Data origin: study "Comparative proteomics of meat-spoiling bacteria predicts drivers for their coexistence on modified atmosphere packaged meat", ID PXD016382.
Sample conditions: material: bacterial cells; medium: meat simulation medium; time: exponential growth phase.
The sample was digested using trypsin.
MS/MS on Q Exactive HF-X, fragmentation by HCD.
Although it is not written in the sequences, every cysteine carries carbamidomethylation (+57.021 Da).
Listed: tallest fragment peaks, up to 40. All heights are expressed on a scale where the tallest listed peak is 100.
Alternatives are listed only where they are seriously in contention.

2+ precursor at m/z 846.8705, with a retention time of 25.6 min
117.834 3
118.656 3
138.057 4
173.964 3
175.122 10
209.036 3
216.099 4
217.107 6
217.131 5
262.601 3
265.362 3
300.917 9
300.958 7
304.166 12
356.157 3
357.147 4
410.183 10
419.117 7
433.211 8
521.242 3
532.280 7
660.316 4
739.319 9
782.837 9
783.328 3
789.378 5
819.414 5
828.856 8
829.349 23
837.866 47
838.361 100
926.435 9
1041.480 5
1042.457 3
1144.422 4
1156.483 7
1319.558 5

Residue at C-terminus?
Arginine, symbol R.

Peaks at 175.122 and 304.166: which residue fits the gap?
The two peaks differ by 129.044; this matches glutamate (E), residue mass 129.043.

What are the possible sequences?
QSGTYN[Deamidated]DHEQVEER (almost certain)

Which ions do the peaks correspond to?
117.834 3 unknown
118.656 3 unknown
138.057 4 unknown
173.964 3 unknown
175.122 10 y1
209.036 3 unknown
216.099 4 b2
217.107 6 unknown
217.131 5 unknown
262.601 3 unknown
265.362 3 unknown
300.917 9 unknown
300.958 7 unknown
304.166 12 y2
356.157 3 b4-18
357.147 4 b4-17
410.183 10 unknown
419.117 7 unknown
433.211 8 y3
521.242 3 y8^2
532.280 7 y4
660.316 4 unknown
739.319 9 y12^2
782.837 9 y13^2
783.328 3 unknown
789.378 5 y6
819.414 5 unknown
828.856 8 unknown
829.349 23 unknown
837.866 47 parent-18^2
838.361 100 parent-17^2
926.435 9 y7
1041.480 5 y8
1042.457 3 unknown
1144.422 4 b10-17
1156.483 7 y9
1319.558 5 y10

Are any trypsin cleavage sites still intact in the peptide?
Zero.

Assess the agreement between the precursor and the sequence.
Against the calculated m/z of 846.8584, the error is +14.2 ppm.

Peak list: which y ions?
y1, y2, y3, y4, y6, y7, y8, y9, y10, y12 and y13.